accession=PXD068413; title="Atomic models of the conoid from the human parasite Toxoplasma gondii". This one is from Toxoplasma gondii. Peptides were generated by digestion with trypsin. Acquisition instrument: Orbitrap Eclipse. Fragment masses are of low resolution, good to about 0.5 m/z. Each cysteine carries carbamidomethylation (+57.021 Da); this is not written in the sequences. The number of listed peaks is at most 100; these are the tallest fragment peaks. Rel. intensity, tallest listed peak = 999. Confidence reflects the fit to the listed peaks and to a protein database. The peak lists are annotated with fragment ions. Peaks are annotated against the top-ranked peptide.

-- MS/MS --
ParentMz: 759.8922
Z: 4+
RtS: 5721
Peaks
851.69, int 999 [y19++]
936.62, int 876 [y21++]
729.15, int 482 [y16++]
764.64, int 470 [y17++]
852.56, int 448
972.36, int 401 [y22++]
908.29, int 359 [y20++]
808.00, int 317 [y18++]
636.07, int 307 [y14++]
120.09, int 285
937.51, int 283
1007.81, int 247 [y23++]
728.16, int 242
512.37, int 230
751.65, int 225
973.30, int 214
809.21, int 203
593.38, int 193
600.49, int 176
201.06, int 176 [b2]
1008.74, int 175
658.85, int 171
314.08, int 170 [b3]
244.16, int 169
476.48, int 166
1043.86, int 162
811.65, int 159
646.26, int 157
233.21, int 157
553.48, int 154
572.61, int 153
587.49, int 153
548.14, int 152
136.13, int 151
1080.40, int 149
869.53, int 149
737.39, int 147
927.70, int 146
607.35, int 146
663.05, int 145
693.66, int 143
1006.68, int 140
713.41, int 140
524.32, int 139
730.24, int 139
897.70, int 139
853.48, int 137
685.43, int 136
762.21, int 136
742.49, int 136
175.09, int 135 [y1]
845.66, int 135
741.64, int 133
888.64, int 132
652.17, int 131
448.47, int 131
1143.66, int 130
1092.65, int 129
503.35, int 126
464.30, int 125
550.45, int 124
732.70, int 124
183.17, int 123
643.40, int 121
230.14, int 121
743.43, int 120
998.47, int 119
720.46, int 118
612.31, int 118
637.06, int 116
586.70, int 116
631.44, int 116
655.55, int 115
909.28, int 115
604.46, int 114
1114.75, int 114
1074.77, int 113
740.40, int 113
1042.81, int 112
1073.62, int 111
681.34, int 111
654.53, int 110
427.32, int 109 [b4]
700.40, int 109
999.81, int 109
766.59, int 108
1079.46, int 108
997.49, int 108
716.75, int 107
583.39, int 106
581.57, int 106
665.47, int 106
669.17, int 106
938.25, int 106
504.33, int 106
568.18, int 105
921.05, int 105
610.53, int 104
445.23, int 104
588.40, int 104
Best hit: EALLGSPAAAAAAAGISSAADAAAQAAAAGEAGRR
How sure: 0.99
Modified residues: none
Elemental formula: C125H210N42O46
Error: +0.4 ppm
Organism: Toxoplasma gondii
Precursor neutral mass: 3035.540 Da
Order not shown by the fragments: E1-A2, G5-A12, A20-D21, A22-R34